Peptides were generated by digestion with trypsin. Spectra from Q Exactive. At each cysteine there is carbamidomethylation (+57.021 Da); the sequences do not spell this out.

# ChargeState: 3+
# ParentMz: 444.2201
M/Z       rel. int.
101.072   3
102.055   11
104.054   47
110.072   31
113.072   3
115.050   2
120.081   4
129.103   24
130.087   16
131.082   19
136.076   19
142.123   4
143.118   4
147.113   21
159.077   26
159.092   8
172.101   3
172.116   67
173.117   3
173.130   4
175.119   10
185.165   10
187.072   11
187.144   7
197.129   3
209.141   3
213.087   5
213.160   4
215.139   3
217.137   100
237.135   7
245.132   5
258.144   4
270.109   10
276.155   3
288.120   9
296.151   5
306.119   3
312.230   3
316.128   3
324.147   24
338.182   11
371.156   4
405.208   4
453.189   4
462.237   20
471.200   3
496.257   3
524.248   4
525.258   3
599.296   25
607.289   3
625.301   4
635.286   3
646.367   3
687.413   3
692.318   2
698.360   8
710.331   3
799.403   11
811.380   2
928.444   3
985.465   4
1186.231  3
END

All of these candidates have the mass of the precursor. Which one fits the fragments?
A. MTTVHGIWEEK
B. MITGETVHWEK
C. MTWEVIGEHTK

B = MITGETVHWEK.

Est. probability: 0.99
Annotation: 147.113 is y1 +K | 276.155 is y2 +E | 462.237 is y3 +W | 599.296 is y4 +H | 698.360 is y5 +V | 799.403 is y6 +T | 928.444 is y7 +E | 985.465 is y8 +G | 245.132 is b2 +MI | 129.103 is y1-H2O | 130.087 is y1-NH3 | 258.144 is y2-H2O | 217.137 is a2 | 131.082 is internal TG-CO | 159.077 is internal TG | 187.072 is internal GE | 187.144 is internal IT-CO | 197.129 is internal IT-H2O | 209.141 is internal VH-CO | 215.139 is internal IT | 237.135 is internal VH | 270.109 is internal TGE-H2O | 288.120 is internal TGE | 296.151 is internal HW-CO | 316.128 is internal WE | 324.147 is internal HW | 338.182 is internal TVH | 453.189 is internal HWE | 102.055 is Imm-E | 104.054 is Imm-M | 110.072 is Imm-H | 159.092 is Imm-W